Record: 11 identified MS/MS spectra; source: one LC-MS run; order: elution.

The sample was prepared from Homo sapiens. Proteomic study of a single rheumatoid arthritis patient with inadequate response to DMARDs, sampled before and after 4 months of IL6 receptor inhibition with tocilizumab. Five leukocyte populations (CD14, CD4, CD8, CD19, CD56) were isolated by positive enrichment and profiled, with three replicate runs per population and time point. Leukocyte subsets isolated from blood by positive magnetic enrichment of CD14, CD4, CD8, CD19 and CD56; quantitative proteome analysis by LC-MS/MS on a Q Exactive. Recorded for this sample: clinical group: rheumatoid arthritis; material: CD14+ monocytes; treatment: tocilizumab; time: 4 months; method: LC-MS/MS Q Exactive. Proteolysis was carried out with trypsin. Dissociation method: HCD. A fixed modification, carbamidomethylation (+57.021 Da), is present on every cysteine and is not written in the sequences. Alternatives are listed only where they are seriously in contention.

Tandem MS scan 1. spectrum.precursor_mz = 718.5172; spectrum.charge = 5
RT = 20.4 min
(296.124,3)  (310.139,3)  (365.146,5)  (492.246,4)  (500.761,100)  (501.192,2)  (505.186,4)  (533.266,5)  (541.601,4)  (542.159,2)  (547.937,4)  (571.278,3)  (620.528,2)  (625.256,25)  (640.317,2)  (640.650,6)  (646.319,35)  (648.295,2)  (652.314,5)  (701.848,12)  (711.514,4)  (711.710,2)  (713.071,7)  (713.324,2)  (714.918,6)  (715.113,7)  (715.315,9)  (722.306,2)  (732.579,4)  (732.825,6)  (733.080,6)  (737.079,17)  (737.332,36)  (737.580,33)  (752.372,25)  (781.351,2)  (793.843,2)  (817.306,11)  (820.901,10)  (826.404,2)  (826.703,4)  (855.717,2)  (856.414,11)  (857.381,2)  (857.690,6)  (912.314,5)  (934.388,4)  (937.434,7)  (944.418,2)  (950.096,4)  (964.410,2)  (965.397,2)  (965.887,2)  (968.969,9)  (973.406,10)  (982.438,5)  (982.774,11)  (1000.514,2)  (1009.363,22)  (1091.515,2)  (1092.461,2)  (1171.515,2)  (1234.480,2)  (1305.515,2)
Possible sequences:
- QPSSQDPPDASHCEDPQAHTVTSDPVRDTQER selected as M+1 | 85%
- other | 15%
PTMs: only the fixed ones
Elemental formula: C144H223N47O59S
Bonds covered: 13 of 31
Organism: Homo sapiens
Measured neutral mass: 3587.550 Da (M+1 peak)
Marked peaks: y8++ at 500.76 | y17+++ at 646.32 | b6-H2O+ at 625.26 | y13++ at 752.37 | y12++ at 701.85 | y15++ at 856.41 | b15-H2O++ at 817.31 | y26+++ isotope at 982.77 | y14++ at 820.90 | p-NH3^5 2nd isotope at 715.32 | y17++ at 968.97 | p-NH3^5 isotope at 715.11 | p-NH3^5 at 714.92 | y11++ at 652.31 | y4+ at 533.27 | y26+++ at 982.44 | y8-NH3++ at 492.25 | b9-H2O+ at 934.39 | y21+++ at 826.70 | y25+++ at 950.10 | y15+++ at 571.28 | internal DPP at 310.14 | b3-NH3+ at 296.12 | y22+++ at 855.72 | y8+ at 1000.51 | b7-H2O+ at 722.31 | y5+ at 648.30

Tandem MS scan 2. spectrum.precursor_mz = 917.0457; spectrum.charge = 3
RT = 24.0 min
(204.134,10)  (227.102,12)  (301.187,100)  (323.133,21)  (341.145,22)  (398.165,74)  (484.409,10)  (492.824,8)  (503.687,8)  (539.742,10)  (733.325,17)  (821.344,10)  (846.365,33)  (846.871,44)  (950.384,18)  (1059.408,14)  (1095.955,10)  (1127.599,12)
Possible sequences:
- [Gln->pyro-Glu]-QTQGYCAEHPEGGICKEDSGCTPGK | 90%
PTMs: cyclisation to pyroglutamate on the N-terminus
Elemental formula: C111H169N33O43S3
Bonds covered: 9 of 24
Organism: Homo sapiens
Measured neutral mass: 2748.115 Da
Marked peaks: y3+ at 301.19 | b4+ at 398.17 | y16++ isotope at 846.87 | y16++ at 846.37 | b3+ at 341.15 | b3-H2O+ at 323.13 | y9+ at 950.38 | y14++ at 733.33 | internal PE at 227.10 | y8+ at 821.34 | y10++ at 539.74 | y2+ at 204.13

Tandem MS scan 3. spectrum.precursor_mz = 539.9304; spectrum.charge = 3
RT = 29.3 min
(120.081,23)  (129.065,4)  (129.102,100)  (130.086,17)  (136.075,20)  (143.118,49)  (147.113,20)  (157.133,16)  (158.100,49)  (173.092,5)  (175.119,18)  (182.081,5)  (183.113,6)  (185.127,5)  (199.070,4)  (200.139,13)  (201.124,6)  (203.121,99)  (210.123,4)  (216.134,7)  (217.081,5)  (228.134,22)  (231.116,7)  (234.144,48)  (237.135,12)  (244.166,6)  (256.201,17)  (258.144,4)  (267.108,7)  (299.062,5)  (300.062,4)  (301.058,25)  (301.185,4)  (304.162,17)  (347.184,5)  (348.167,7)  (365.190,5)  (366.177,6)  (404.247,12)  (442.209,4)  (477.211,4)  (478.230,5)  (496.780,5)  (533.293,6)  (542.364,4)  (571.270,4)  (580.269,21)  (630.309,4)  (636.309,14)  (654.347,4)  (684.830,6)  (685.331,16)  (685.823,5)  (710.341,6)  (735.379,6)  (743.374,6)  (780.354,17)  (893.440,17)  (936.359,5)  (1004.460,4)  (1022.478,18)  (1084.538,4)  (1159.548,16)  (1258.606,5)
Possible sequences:
- MVQVHELSCEGISK selected as M+1 | 90%
PTMs: only the fixed ones
Elemental formula: C67H113N19O23S2
Bonds covered: 11 of 13
Organism: Homo sapiens
Measured neutral mass: 1616.769 Da (M+1 peak)
Marked peaks: y1-H2O+ at 129.10 | a2+ at 203.12 | y2+ at 234.14 | y10++ at 580.27 | y1+ at 147.11 | y9+ at 1022.48 | y8+ at 893.44 | y7+ at 780.35 | y1-NH3+ at 130.09 | y12-NH3++ at 685.33 | y10+ at 1159.55 | y4+ at 404.25 | y2-H2O+ at 216.13 | b2+ at 231.12 | internal VHE-H2O at 348.17 | internal VHE at 366.18 | y5+ at 533.29 | y12-H2O++ at 684.83 | y13++ at 743.37 | y11+ at 1258.61 | internal QVH at 365.19 | y10-H2O++ at 571.27 | y5-H2O++ at 258.14 | y9-H2O+ at 1004.46

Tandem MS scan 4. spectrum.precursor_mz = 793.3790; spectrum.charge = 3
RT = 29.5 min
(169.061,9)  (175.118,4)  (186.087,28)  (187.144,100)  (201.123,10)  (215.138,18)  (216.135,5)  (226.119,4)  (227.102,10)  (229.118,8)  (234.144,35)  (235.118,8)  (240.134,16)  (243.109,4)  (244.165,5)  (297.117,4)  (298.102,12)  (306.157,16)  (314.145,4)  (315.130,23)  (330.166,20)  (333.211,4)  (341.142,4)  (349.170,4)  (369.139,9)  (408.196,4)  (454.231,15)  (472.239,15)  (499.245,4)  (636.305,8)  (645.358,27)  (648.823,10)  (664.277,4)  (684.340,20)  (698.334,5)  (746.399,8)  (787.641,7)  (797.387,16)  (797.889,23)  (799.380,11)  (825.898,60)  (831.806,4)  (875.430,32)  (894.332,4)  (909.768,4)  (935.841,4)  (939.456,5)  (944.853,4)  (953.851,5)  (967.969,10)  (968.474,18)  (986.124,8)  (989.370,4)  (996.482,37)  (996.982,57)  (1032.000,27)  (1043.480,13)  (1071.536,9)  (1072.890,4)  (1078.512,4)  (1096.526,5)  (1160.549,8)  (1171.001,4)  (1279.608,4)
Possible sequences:
- ANEAGGQVGPEAPRPPETSPEMR selected as M+1 | 90%
PTMs: none
Elemental formula: C98H157N31O36S
Bonds covered: 13 of 22
Organism: Homo sapiens
Measured neutral mass: 2377.115 Da (M+1 peak)
Marked peaks: y15++ at 825.90 | y19++ isotope at 996.98 | y19++ at 996.48 | y16++ at 875.43 | b2+ at 186.09 | y20++ at 1032.00 | b3+ at 315.13 | y14++ isotope at 797.89 | y12++ at 684.34 | y18++ isotope at 968.47 | y2+ at 306.16 | y14++ at 797.39 | y9+ at 1043.48 | b3-NH3+ at 298.10 | internal PE at 227.10 | y11++ at 648.82 | y18++ at 967.97 | b4-NH3+ at 369.14 | b2-NH3+ at 169.06 | y17++ at 939.46 | y21++ at 1096.53 | y11-NH3+ at 1279.61 | y1+ at 175.12 | b3-H2O+ at 297.12 | internal AGGQ at 314.15 | internal GGQ at 243.11

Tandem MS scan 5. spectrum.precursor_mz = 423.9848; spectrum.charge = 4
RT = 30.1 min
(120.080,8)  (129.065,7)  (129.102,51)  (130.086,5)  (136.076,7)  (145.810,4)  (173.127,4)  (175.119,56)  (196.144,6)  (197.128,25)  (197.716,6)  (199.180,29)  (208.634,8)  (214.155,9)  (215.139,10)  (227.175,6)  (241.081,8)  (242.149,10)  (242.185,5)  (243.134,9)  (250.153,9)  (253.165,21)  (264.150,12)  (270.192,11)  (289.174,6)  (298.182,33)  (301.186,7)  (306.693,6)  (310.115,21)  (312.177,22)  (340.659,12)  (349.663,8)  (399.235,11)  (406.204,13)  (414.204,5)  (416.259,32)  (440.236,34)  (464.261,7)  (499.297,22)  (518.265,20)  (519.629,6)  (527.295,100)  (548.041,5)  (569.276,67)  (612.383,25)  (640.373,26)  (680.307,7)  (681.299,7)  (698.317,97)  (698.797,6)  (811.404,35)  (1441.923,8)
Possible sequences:
- LREQLQLLEEQHR selected as M+1 | 90%
PTMs: none
Elemental formula: C72H122N24O23
Bonds covered: 10 of 12
Organism: Homo sapiens
Measured neutral mass: 1691.910 Da (M+1 peak)
Marked peaks: b4+ at 527.30 | y5+ at 698.32 | y4+ at 569.28 | y1+ at 175.12 | y6+ at 811.40 | y3+ at 440.24 | internal LL-CO at 199.18 | b5+ at 640.37 | a5+ at 612.38 | y2+ at 312.18 | a4+ at 499.30 | b2-NH3+ at 253.17 | y8-NH3++ at 518.27 | y6++ at 406.20 | y5-H2O++ at 340.66 | b4++ at 264.15 | b3+ at 399.24 | b2+ at 270.19 | internal LE-CO at 215.14 | internal QL at 242.15 | internal QL-CO at 214.16 | internal LE at 243.13 | y5++ at 349.66 | y5-H2O+ at 680.31 | y5-NH3+ at 681.30 | internal LL at 227.18

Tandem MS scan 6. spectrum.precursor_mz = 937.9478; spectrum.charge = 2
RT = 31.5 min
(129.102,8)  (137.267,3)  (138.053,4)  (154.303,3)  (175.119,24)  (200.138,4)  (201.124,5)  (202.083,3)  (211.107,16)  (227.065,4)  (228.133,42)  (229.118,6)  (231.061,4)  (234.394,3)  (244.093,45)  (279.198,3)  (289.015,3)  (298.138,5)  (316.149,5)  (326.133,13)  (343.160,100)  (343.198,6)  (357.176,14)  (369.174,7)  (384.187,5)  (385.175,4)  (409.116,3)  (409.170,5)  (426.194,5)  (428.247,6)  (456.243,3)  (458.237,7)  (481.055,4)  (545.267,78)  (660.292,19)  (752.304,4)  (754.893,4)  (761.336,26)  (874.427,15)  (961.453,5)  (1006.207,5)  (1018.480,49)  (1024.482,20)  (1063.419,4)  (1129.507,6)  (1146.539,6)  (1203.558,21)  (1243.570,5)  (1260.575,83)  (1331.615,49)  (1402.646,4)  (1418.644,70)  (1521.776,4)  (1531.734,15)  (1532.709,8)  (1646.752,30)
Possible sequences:
- VQDLSAGGQGSLTDSGPER selected as M+1 | 90%
PTMs: none
Elemental formula: C75H124N24O32
Bonds covered: 15 of 18
Organism: Homo sapiens
Measured neutral mass: 1873.881 Da (M+1 peak)
Marked peaks: b3+ at 343.16 | y13+ at 1260.58 | y5+ at 545.27 | y15+ at 1418.64 | y10+ at 1018.48 | y14+ at 1331.62 | internal QD at 244.09 | b2+ at 228.13 | y17+ at 1646.75 | y7+ at 761.34 | y1+ at 175.12 | y12+ at 1203.56 | y6+ at 660.29 | b2-NH3+ at 211.11 | y16+ at 1531.73 | y8+ at 874.43 | internal QDL at 357.18 | b3-NH3+ at 326.13 | y4+ at 458.24 | internal DL at 229.12 | y11-NH3+ at 1129.51 | a4+ at 428.25 | y11+ at 1146.54 | internal DLS at 316.15 | y9+ at 961.45 | internal LS at 201.12 | y3-NH3+ at 384.19 | internal DLS-H2O at 298.14 | a2+ at 200.14 | b4+ at 456.24

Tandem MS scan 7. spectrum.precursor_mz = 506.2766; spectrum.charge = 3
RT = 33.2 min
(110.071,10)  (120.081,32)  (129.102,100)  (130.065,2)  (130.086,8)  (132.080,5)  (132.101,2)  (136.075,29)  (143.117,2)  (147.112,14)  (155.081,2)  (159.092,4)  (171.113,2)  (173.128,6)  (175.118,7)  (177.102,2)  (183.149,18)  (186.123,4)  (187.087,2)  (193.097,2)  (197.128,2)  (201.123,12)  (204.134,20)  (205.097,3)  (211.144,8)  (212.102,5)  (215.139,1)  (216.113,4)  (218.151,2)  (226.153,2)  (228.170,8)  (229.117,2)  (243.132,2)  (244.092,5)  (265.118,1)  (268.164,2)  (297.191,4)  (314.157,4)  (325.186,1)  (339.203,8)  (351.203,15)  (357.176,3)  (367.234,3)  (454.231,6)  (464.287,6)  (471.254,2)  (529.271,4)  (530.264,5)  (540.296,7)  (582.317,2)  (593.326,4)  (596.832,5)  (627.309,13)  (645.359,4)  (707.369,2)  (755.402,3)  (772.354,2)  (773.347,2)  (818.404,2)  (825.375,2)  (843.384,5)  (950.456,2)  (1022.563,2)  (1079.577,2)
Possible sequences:
- VKPLQDQNELFGK selected as M+1 | 90%
PTMs: none
Elemental formula: C68H110N18O21
Bonds covered: 8 of 12
Organism: Homo sapiens
Measured neutral mass: 1515.808 Da (M+1 peak)
Marked peaks: y1-H2O+ at 129.10 | immonium F at 120.08 | y2+ at 204.13 | y3+ at 351.20 | y1+ at 147.11 | b2-NH3+ at 211.14 | y1-NH3+ at 130.09 | b2+ at 228.17 | internal PLQ at 339.20 | internal PLQD at 454.23 | y4+ at 464.29 | y5+ at 593.33 | y2-H2O+ at 186.12 | internal LQD at 357.18 | y8+ at 950.46 | y6+ at 707.37 | y7-NH3+ at 818.40

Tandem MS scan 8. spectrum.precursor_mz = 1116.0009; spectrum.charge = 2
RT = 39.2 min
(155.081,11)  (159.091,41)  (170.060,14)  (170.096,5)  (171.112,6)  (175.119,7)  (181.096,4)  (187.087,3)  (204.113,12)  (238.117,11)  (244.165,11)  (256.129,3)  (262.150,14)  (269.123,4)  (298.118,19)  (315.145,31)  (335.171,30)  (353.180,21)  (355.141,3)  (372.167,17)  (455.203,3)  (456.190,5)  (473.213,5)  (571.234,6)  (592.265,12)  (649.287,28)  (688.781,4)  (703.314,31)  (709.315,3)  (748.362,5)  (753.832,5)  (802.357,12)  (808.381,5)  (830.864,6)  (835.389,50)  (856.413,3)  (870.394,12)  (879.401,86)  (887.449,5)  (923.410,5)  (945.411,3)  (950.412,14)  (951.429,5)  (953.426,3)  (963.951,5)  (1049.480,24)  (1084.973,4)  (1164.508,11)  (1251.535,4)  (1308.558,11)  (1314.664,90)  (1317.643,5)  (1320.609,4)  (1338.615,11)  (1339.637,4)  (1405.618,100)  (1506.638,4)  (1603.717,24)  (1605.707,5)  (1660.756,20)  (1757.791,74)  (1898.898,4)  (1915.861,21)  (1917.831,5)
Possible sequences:
- WQGTPGPTPGSDVDSVGGGSESR selected as M+1 | 90%
PTMs: none
Elemental formula: C92H140N28O37
Bonds covered: 18 of 22
Organism: Homo sapiens
Measured neutral mass: 2229.987 Da (M+1 peak)
Marked peaks: y15+ at 1405.62 | y19++ at 879.40 | y19+ at 1757.79 | y9+ at 835.39 | immonium W at 159.09 | y15++ at 703.31 | b2+ at 315.15 | y7+ at 649.29 | y17+ at 1603.72 | y11+ at 1049.48 | internal TPGP at 353.18 | y21+ at 1915.86 | y18+ at 1660.76 | b2-NH3+ at 298.12 | b3+ at 372.17 | y10+ at 950.41 | y2+ at 262.15 | y17++ at 802.36 | y6+ at 592.27 | y19-H2O++ at 870.39 | y12+ at 1164.51 | internal PG at 155.08 | internal GTP-H2O at 238.12 | y14+ at 1308.56 | y1+ at 175.12 | internal PGSDVD at 571.23 | y18++ at 830.86 | y16++ at 753.83 | b4+ at 473.21 | y8+ at 748.36 | b4-NH3+ at 456.19 | y13+ at 1251.54 | y16+ at 1506.64 | b3-NH3+ at 355.14 | internal GTP at 256.13 | b4-H2O+ at 455.20

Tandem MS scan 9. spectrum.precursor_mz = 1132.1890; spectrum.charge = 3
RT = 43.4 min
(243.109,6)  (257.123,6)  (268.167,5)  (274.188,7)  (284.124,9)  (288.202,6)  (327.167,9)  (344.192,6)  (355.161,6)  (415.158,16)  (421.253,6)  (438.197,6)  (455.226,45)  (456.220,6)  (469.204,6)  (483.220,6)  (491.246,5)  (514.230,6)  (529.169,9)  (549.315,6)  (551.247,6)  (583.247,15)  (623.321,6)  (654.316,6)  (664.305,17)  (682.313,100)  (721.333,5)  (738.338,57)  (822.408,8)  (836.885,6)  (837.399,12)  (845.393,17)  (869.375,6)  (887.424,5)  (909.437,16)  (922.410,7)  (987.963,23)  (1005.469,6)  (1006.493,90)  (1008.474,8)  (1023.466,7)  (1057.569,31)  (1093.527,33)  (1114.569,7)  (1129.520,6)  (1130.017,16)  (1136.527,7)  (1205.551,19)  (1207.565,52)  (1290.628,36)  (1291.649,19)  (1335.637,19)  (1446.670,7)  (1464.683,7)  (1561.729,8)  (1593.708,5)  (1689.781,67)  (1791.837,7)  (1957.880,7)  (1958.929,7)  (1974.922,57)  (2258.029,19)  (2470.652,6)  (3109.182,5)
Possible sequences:
- GGQGDPAVPTQQPADPSTPEQQNSPSGSEQFVR selected as M+1 | 90%
PTMs: none
Elemental formula: C141H217N43O55
Bonds covered: 17 of 32
Organism: Homo sapiens
Measured neutral mass: 3393.545 Da (M+1 peak)
Marked peaks: b8+ at 682.31 | y9+ at 1006.49 | y15+ at 1689.78 | y18+ at 1974.92 | y11+ at 1207.57 | y8++ at 455.23 | y10+ at 1093.53 | y18++ at 987.96 | y21+ at 2258.03 | y12+ at 1335.64 | y15++ at 845.39 | b8-H2O+ at 664.31 | y21++ isotope at 1130.02 | y8+ at 909.44 | b5+ at 415.16 | b7+ at 583.25 | internal PTQ at 327.17 | internal DPA at 284.12 | y7+ at 822.41 | b11+ at 1008.47 | y2+ at 274.19 | y18-NH3+ at 1957.88 | y13-NH3+ at 1446.67 | b12+ at 1136.53 | y3+ at 421.25 | internal PEQ at 355.16 | b3+ at 243.11 | y4+ at 549.32 | a8+ at 654.32 | internal PEQQ at 483.22 | internal QQ at 257.12 | y21++ at 1129.52 | y15-NH3++ at 836.89 | internal PAV at 268.17

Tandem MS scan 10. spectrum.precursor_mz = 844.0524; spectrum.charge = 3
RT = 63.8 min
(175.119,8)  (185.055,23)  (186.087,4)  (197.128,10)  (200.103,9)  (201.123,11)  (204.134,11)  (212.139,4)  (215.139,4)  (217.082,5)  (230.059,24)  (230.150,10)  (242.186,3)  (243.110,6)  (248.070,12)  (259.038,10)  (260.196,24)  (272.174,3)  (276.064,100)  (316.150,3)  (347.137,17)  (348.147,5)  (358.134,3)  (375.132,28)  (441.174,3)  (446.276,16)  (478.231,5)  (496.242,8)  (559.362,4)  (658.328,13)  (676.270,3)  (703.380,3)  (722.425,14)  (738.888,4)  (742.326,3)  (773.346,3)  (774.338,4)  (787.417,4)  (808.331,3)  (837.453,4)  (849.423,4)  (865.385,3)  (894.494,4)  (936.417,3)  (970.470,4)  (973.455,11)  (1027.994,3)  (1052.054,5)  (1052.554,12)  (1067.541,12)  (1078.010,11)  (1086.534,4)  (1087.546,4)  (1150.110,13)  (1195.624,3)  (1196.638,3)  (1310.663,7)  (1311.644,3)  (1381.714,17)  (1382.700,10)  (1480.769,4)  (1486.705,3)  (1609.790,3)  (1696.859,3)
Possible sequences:
- CDVTDNQSEVADKTEDYLWLK selected as M+1 | 90%
PTMs: only the fixed ones
Elemental formula: C108H165N27O41S
Bonds covered: 14 of 20
Organism: Homo sapiens
Measured neutral mass: 2529.135 Da (M+1 peak)
Marked peaks: b2+ at 276.06 | b3+ at 375.13 | y2+ at 260.20 | y11+ at 1381.71 | a3+ at 347.14 | y3+ at 446.28 | y5+ at 722.43 | y8+ at 1067.54 | a2+ at 248.07 | internal VT at 201.12 | y18++ at 1078.01 | internal KT at 230.15 | y10+ at 1310.66 | internal NQ at 243.11 | internal TD at 217.08 | y6+ at 837.45 | y4+ at 559.36 | y12+ at 1480.77 | internal KT-H2O at 212.14 | y14+ at 1696.86 | y9+ isotope at 1196.64 | y13+ at 1609.79 | y9+ at 1195.62 | internal DNQ at 358.13 | internal DVT at 316.15 | y2-H2O+ at 242.19

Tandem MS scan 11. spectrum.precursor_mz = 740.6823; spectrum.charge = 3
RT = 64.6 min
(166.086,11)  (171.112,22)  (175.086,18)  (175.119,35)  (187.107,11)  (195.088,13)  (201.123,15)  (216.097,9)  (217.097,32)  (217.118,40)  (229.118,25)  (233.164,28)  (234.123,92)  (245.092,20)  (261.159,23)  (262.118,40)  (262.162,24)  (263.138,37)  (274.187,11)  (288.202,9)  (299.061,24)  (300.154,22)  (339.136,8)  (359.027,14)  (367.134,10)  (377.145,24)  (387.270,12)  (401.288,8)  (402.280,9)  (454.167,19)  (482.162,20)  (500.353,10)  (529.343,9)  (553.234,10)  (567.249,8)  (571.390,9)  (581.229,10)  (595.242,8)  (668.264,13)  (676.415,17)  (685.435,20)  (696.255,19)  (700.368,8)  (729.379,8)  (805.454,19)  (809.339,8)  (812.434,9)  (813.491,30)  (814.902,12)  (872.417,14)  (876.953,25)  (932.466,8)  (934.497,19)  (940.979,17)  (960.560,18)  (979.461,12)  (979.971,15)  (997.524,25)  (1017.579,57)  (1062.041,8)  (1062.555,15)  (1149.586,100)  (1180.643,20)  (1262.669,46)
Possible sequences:
- NFDVDGDGHISQEEFQIIR selected as M+1 | 90%
PTMs: none
Elemental formula: C96H143N27O34
Bonds covered: 15 of 18
Organism: Homo sapiens
Measured neutral mass: 2219.025 Da (M+1 peak)
Marked peaks: y9+ at 1149.59 | a2+ at 234.12 | y10+ at 1262.67 | b2+ at 262.12 | y1+ at 175.12 | b3+ at 377.15 | b2-NH3+ at 245.09 | y6+ at 805.45 | y7+ at 934.50 | y5+ at 676.42 | y8+ at 1062.56 | y15++ at 872.42 | y14++ at 814.90 | y17++ at 979.46 | internal GDGH at 367.13 | y2+ at 288.20 | y4+ at 529.34 | y11++ at 700.37 | y3+ at 401.29